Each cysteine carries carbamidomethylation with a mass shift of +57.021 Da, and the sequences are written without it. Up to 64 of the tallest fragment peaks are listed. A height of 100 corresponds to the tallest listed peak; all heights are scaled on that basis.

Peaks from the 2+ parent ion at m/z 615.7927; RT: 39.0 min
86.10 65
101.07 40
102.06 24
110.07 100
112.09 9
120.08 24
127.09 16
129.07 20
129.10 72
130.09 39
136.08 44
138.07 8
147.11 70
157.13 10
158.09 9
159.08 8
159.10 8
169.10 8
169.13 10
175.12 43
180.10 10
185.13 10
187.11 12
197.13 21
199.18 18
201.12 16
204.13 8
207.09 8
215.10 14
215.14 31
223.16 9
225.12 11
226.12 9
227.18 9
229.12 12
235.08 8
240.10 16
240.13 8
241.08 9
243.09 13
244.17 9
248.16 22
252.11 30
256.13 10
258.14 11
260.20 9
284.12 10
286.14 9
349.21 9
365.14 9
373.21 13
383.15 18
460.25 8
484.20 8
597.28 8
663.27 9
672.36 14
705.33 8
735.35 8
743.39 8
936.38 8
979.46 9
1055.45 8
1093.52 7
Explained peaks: 86.10 [immonium L/I], 110.07 [immonium H], 129.10 [y_1-H2O], 130.09 [y_1-NH3], 147.11 [y_1], 235.08 [b_2-NH3], 248.16 [y_2], 252.11 [b_2], 286.14 [IGD internal], 349.21 [y_3], 365.14 [b_3-H2O], 383.15 [b_3], 735.35 [y_7], 979.46 [y_9], 1093.52 [y_10]
First choice: HNMIGDVDTTK [99%]
PTMs: none
Molecular formula: C50H83N15O19S
Calculated monoisotopic mass: 1229.5710 Da
Share of listed intensity explained: 42%
Backbone bonds with an ion: 7 of 10
Source protein: Lipase_3 domain-containing protein (CELE_W06B4.1, Q23196)
Protein's organism: Caenorhabditis elegans
Measured neutral mass: 1229.571 Da

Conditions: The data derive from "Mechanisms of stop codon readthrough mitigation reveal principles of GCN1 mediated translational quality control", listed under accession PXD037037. Organisms in this study: Caenorhabditis elegans and Homo sapiens. Proteins were proteolysed with trypsin. Acquired on Q Exactive HF with HCD.